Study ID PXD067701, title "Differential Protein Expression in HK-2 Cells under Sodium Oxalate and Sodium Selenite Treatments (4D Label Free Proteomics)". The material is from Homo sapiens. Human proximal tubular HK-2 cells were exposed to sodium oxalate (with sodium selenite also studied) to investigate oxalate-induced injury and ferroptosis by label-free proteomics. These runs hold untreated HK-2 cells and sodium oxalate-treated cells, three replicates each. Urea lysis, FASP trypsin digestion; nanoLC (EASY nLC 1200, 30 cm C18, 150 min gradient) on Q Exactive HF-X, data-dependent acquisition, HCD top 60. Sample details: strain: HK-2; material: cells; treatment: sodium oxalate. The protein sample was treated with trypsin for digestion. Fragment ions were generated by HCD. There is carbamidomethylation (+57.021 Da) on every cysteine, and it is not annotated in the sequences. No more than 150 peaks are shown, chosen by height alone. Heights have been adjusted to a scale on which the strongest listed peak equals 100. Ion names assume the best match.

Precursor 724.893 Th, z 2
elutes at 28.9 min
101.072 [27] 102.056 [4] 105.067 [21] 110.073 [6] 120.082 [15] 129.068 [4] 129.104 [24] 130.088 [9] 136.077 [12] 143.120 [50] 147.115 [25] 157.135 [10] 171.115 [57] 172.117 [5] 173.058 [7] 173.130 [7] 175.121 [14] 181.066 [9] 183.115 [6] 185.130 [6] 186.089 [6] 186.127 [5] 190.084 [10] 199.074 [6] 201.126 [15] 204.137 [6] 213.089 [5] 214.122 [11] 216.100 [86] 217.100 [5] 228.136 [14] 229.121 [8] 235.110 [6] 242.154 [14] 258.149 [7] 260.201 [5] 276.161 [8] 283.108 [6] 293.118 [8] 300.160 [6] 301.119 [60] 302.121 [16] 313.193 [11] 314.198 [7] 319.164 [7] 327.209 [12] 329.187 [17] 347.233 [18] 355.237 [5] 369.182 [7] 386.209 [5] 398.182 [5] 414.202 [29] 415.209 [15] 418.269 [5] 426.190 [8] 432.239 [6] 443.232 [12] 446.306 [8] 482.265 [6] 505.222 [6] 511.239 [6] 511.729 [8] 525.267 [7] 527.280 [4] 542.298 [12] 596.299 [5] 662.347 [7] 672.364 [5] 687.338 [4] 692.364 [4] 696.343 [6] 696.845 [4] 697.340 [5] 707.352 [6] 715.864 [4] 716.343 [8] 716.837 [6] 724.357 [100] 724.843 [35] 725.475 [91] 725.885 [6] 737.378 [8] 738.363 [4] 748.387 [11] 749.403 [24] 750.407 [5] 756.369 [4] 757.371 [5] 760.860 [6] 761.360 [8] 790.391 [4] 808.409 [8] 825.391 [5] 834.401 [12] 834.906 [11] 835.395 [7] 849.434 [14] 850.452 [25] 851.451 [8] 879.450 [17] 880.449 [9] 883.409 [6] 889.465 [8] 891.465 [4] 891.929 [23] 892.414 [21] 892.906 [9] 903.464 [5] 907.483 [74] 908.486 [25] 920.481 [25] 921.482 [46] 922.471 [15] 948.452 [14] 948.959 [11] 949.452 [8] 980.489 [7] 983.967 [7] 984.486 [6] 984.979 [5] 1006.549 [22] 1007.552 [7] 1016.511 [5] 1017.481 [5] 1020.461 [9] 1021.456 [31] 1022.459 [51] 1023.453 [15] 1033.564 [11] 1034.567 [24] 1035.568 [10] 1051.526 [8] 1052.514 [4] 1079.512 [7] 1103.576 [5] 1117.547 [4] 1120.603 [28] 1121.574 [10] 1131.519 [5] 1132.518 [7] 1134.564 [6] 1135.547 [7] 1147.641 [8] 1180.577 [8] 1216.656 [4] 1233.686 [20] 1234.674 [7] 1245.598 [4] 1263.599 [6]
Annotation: 147.115 y1 +K, 260.201 y2 +L, 347.233 y3 +S, 446.306 y4 +V, 749.403 y7 +STD, 850.452 y8 +T, 907.483 y9 +G, 1006.549 y10 +V, 1120.603 y11 +N, 1233.686 y12 +L, 216.100 b2 +SQ, 329.187 b3 +L, 443.232 b4 +N, 542.298 b5 +V, 129.104 y1-H2O, 130.088 y1-NH3, 889.465 y9-H2O, 1103.576 y11-NH3, 1216.656 y12-NH3, 672.364 y13-H2O^2, 199.074 b2-NH3, 525.267 b5-NH3, 258.149 VGT internal, 327.209 LNV internal, 101.072 immonium Q, 750.407 y7+i, 851.451 y8+i, 908.486 y9+i, 1007.552 y10+i
Plausible peptides:
1. SQLNVGTSTDVSLK	0.99
Theoretical neutral mass: 1447.7518 Da; Explained intensity: 27%; Cleavages seen: 10 of 13; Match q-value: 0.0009; From protein: Filamin-C (FLNC, Q14315); Location: 1955-1968; Organism: Homo sapiens; Precursor neutral mass: 1447.771 Da; Stretches of unproven order: S1-Q2, S8-D10